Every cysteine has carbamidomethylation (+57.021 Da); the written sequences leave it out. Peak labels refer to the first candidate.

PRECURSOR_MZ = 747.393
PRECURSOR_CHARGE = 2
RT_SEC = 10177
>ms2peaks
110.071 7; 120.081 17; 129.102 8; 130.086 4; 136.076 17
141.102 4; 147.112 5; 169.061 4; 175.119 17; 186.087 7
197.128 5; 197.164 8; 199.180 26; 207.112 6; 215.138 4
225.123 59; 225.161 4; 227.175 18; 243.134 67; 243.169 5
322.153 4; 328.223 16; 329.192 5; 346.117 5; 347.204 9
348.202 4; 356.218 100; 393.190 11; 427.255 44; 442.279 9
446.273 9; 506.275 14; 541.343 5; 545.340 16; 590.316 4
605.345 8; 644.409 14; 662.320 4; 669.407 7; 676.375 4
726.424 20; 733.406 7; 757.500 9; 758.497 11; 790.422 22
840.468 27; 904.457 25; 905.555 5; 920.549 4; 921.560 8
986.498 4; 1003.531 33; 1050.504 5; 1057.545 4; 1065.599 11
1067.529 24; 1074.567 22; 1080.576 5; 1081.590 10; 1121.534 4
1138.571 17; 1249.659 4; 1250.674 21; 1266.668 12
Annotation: y1 +R 175.119, y2 +M[+15.9949] 322.153, y3 +A 393.190, y4 +L 506.275, y5 +V 605.345, y6 +A 676.375, y7 +G 733.406, y8 +G 790.422, y9 +N 904.457, y10 +Y 1067.529, y11 +A 1138.571, b2 +[+42.0106]-SI 243.134, b3 +L 356.218, b4 +A 427.255, b5 +Y 590.316, y3-CH4SO 329.192, y4-CH4SO 442.279, y5-CH4SO 541.343, y7-CH4SO 669.407, y8-CH4SO 726.424, y9-CH4SO 840.468, y10-CH4SO 1003.531, y10-NH3 1050.504, y11-CH4SO 1074.567, y11-NH3 1121.534, b2-H2O 225.123, a2 215.138, a3 328.223, GGA internal 186.087, IL-CO internal 199.180, IL internal 227.175, imm Y 136.076
Leading candidate: [+42.0106]-SILAYNGGAVLAM[+15.9949]R (almost certain)
Elemental formula: C65H108N18O20S
Backbone bonds with an ion: 12 of 13
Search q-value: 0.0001
Observed mass: 1492.771 Da

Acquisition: Origin (species): Taeniopygia guttata. Experimental condition: run type: fraction series; extract: RIPA buffer protein extract, SDS-PAGE in-gel tryptic digest. The proteins were cleaved with trypsin. The measurements used Q Exactive as the mass spectrometer and HCD for fragmentation.